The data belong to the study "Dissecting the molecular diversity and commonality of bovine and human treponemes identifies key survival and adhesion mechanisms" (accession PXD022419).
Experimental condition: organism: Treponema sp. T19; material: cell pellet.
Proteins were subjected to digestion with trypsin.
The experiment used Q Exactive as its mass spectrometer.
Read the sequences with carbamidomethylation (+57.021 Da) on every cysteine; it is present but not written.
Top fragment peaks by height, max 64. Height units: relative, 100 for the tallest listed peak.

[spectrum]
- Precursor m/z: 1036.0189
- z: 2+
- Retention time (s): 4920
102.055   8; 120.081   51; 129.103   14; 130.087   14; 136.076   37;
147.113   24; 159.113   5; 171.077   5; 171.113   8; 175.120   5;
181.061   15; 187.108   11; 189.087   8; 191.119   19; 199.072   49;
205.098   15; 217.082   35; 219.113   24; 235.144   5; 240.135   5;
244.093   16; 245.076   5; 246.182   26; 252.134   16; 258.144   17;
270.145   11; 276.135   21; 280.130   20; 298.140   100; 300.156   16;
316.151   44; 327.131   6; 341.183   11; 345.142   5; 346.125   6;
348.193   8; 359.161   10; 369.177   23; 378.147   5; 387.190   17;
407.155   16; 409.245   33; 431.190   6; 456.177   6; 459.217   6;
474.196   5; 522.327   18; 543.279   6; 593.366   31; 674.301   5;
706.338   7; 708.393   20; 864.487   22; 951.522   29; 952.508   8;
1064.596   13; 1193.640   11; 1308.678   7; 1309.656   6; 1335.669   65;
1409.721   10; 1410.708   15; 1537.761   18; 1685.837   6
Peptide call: ESVAFGATDELSGVDALYVK (prob. 99%)
Mods: none | Share of listed intensity explained: 75% | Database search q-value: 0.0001 | Neutral mass: 2070.023 Da | Order not shown by the fragments: E1-S2, G6-A7, G13-V14
Peaks accounted for: y1 = 147.113 | y2 = 246.182 | y3 = 409.245 | y4 = 522.327 | y5 = 593.366 | y6 = 708.393 | y8 = 864.487 | y9 = 951.522 | y10 = 1064.596 | y11 = 1193.640 | y12 = 1308.678 | y13 = 1409.721 | y15 = 1537.761 | b2 = 217.082 | b3 = 316.151 | b4 = 387.190 | y1-18 = 129.103 | y1-17 = 130.087 | b2-18 = 199.072 | b3-18 = 298.140 | b4-18 = 369.177 | a1 = 102.055 | a2 = 189.087 | SV-28 internal = 159.113 | VA internal = 171.113 | SV internal = 187.108 | AF-28 internal = 191.119 | FG internal = 205.098 | AF internal = 219.113 | SVA-18 internal = 240.135 | DE internal = 245.076 | SVA internal = 258.144 | AFG internal = 276.135 | DAL internal = 300.156 | GATD internal = 345.142 | TDE internal = 346.125 | ALY internal = 348.193 | Imm-F = 120.081 | Imm-Y = 136.076